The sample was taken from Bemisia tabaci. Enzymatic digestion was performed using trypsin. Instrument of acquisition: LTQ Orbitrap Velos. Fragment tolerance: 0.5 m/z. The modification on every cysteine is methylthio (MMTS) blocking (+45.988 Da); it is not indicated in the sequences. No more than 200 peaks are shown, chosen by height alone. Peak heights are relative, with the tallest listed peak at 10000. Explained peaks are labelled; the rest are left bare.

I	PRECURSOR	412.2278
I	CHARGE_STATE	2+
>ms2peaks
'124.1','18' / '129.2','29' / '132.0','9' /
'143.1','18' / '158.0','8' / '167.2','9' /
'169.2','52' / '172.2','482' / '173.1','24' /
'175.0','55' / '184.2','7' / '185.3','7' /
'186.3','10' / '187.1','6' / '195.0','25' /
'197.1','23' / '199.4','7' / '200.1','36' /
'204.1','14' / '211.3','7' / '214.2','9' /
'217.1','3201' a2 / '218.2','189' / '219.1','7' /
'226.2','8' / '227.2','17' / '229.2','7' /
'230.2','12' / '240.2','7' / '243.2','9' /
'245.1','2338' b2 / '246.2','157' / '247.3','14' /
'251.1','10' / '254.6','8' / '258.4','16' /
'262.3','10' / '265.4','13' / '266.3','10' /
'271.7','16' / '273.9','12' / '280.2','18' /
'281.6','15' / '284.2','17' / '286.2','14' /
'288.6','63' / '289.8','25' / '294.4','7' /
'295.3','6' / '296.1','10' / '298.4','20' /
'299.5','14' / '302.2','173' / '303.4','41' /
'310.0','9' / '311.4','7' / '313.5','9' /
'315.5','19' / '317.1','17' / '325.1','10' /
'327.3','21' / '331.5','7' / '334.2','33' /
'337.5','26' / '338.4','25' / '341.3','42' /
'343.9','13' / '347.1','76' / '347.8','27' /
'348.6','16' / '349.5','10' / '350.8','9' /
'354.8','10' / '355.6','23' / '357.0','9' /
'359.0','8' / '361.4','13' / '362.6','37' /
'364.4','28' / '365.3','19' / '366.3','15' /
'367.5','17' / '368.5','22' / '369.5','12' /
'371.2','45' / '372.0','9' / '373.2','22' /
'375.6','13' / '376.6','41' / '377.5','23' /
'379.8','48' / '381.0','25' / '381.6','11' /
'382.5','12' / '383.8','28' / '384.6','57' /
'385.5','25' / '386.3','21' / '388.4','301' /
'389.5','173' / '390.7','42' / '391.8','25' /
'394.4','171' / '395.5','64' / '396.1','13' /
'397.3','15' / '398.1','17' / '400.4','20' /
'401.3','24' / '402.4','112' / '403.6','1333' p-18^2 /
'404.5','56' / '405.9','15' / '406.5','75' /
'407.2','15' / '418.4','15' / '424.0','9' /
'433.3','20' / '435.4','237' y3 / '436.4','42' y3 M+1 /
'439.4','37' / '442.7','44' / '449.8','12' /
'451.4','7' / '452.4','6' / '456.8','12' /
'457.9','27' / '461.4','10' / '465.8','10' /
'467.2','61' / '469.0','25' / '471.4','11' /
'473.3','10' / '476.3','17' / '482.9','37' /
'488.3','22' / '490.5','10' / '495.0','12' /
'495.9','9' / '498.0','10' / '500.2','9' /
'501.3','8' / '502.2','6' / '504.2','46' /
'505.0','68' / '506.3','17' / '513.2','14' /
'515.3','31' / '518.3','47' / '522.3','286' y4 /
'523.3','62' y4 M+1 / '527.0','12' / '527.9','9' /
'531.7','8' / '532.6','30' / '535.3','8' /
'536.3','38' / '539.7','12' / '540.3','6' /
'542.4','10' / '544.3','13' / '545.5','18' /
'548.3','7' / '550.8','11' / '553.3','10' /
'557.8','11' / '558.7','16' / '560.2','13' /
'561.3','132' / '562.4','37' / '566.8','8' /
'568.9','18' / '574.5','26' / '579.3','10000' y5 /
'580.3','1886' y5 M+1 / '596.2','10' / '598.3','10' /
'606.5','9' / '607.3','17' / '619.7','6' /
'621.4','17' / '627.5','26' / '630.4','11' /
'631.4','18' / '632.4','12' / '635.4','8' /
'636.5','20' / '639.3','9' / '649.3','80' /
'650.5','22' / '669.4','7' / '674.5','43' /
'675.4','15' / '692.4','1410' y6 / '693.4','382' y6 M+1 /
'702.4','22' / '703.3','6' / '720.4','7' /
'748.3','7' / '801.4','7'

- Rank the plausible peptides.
  MLGSFLR - 0.99

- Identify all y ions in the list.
  y3, y4, y5 and y6.

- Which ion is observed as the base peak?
  m/z 579.3 = y5; the last 5 residues (GSFLR), charge 1+.

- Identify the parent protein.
  Complex I-MWFE (BEMITA_LOCUS6578, A0A9P0A6L9), residues 45 to 51.